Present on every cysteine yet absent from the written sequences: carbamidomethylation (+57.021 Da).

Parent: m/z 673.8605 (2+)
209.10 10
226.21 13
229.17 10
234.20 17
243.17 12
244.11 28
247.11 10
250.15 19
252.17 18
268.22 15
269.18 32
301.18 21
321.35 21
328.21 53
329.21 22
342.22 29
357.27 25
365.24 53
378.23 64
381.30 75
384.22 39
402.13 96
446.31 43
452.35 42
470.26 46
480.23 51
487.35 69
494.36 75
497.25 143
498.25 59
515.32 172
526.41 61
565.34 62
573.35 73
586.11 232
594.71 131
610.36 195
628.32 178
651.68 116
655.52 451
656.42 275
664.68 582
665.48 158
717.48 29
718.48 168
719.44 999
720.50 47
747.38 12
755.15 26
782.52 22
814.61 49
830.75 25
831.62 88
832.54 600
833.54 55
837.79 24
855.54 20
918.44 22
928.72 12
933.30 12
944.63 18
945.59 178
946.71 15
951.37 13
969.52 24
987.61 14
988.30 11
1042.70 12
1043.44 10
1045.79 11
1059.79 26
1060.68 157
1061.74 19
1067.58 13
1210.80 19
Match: GTQDILPEDSK(+8)K(+8)
Confidence in the match: very strong, 99%
Mods: a heavy SILAC label on K11 and a heavy SILAC label on K12
Formula: C44[13C]12H95N11[15N]4O22
Precursor mass error: +0.3 ppm
Share of listed intensity explained: 61%
Backbone bonds with an ion: 6 of 11
Protein match: Histidine--tRNA ligase (hisS, A6QHH3)
Species: Staphylococcus aureus
Fragment ions: b3-H2O = 269.18, y3 = 378.23, b4-H2O = 384.22, b4 = 402.13, a5 = 487.35, b5-H2O = 497.25, b5 = 515.32, y10-H2O^2 = 586.11, y10^2 = 594.71, b6-H2O = 610.36, b6 = 628.32, prec-H2O^2 = 664.68, y6 = 719.44, y6 isotope = 720.50, y7-H2O = 814.61, y7 = 832.54, y7 isotope = 833.54, y8 = 945.59, y8 isotope = 946.71, b9 = 969.52, y9 = 1060.68, y9 isotope = 1061.74

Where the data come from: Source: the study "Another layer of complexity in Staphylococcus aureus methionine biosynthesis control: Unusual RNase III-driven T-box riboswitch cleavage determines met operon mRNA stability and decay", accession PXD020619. The biological material was derived from Staphylococcus aureus subsp. aureus str. Newman. The sample: strain: Newman; material: cells; medium: chemically defined medium without methionine; treatment: methionine addition after methionine deprivation; dose: 10 mM methionine. The enzyme used for digestion was trypsin. Fragment m/z values are accurate only to about 0.5.